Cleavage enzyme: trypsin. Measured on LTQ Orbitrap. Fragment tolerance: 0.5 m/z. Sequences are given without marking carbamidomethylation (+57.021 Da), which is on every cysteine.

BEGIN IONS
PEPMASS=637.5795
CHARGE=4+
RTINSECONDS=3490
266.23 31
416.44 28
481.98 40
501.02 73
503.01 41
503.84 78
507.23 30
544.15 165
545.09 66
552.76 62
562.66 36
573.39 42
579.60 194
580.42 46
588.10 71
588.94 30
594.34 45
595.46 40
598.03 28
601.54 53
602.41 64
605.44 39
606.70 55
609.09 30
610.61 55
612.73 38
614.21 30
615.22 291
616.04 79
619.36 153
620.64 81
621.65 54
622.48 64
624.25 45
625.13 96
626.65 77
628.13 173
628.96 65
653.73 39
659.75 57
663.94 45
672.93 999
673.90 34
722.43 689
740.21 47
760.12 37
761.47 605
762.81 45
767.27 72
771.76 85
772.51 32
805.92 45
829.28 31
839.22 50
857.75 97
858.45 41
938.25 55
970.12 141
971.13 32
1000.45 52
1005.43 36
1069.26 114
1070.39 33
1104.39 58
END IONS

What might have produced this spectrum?
  MK[Label:13C(6)]PPAACAGDVVDAASPASTVNHLR[Label:13C(6)]: 0.99

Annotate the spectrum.
672.93,y13²⁺
722.43,y14²⁺
761.47,y23³⁺
615.22,y12²⁺
857.75,y17²⁺
771.76,y15²⁺
1104.39,b11
1005.43,b10

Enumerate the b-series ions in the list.
b10 and b11.